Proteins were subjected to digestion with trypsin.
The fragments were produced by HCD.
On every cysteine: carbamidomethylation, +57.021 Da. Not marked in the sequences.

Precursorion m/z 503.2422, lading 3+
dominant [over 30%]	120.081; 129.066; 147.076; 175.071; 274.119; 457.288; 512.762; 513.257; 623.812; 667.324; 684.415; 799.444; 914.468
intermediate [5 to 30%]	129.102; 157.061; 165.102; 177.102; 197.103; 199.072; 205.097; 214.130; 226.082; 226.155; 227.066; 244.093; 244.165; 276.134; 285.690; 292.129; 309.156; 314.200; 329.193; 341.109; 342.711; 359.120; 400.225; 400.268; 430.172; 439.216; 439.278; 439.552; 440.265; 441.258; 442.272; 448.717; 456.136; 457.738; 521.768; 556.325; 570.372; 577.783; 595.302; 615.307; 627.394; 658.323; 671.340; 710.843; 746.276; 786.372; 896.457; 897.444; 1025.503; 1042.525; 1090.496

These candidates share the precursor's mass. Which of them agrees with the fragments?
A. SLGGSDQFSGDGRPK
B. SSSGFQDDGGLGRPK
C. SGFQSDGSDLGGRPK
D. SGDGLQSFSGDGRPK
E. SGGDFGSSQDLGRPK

Best fit: B
The number of matched b and y ions is 4 for A, 20 for B, 7 for C, 4 for D and 6 for E.

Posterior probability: 99%
Peak labels: 457.288 y4; 684.415 y7; 120.081 F immonium; 147.076 a2; 513.257 y10-NH3++; 914.468 y9; 667.324 y13++; 175.071 b2; 799.444 y8; 512.762 y10-H2O++; 274.119 int(SGF-H2O); 623.812 y12++; 244.165 y2; 627.394 y6; 521.768 y10++; 342.711 y7++; 570.372 y5; 244.093 b3-H2O; 157.061 b2-H2O; 276.134 int(FQ); 177.102 int(GF-CO); 595.302 y11++; 457.738 y9++; 292.129 int(SGF); 1042.525 y10; 400.225 y8++; 1025.503 y10-NH3; 896.457 y9-H2O; 214.130 int(GR); 359.120 int(QDD); 226.155 y2-H2O; 285.690 y5++; 897.444 y9-NH3; 658.323 y13-H2O++; 314.200 y6++; 129.102 y1-H2O; 400.268 y3; 205.097 int(GF); 710.843 y14++; 440.265 y4-NH3; 439.278 y4-H2O